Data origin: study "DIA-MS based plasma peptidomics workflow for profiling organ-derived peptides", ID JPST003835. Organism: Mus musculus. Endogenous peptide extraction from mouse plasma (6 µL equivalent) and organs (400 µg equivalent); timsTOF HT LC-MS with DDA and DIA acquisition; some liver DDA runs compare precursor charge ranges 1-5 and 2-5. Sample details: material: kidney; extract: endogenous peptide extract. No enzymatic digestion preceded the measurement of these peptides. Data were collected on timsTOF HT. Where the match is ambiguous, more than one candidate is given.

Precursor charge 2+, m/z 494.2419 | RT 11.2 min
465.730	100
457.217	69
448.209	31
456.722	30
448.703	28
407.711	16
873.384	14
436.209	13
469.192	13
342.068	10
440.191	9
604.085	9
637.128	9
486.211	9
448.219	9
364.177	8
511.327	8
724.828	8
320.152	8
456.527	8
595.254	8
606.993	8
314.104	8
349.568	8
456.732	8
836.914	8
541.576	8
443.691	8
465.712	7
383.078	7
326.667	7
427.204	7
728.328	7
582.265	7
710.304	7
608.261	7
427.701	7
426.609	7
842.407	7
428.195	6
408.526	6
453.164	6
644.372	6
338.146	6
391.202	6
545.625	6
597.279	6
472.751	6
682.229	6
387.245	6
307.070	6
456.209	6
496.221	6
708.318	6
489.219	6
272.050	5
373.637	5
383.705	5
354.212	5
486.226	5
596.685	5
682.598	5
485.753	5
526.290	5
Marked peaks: 391.202 y3 | 338.146 b3 | 469.192 b4 | 597.279 b5 | 728.328 b6 | 710.304 b6-H2O
Call: HEAMKMLQ, probability 80%